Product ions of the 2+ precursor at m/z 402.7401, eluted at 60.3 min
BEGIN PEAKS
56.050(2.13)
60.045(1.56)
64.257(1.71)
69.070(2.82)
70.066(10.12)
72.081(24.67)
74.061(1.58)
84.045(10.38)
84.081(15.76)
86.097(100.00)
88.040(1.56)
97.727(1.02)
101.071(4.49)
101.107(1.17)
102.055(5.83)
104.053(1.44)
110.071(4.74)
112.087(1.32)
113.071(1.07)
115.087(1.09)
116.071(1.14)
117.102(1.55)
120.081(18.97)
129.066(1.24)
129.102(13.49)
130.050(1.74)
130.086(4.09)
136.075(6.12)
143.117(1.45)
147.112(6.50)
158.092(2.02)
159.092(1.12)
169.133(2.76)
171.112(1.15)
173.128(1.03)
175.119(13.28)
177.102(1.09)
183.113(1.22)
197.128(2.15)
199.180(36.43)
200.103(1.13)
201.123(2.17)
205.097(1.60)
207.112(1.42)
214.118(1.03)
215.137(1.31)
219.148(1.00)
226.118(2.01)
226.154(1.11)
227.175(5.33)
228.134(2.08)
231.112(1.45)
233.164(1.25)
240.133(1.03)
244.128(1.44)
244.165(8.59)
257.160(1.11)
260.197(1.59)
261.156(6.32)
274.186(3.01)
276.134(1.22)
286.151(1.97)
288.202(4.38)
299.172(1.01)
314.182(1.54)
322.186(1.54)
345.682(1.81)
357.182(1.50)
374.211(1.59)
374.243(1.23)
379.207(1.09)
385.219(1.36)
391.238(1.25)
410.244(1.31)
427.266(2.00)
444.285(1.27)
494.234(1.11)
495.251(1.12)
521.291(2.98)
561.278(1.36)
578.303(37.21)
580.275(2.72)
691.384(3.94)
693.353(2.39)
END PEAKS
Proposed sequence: LIGFAQR
How sure: 80%
Not ruled out: LLQAGFR [15%]
Another sequence also explains some of the peaks.
Neutral mass: 803.466 Da
Ion assignments (first sequence):
84.045 imm(Q-NH3)
86.097 imm(L/I)
101.071 imm(Q)
112.087 imm(R-NH3)
120.081 imm(F)
143.117 IG-CO internal
158.092 y1-NH3
171.112 IG internal
175.119 y1
177.102 GF-CO internal
199.180 a2
200.103 AQ internal
205.097 GF internal
227.175 b2
276.134 GFA internal
286.151 y2-NH3
357.182 y3-NH3
374.211 y3
561.278 y5-NH3
578.303 y5
691.384 y6

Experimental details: The sample was obtained from Mus musculus. Sample conditions: material: whole brain; genotype: microglia-specific Grb2 knockout (Cx3cr1-Cre Grb2 fl/fl); health: hydrocephalus. The enzyme used for digestion was trypsin. Fragmentation was carried out by HCD, with Q Exactive Plus as the instrument.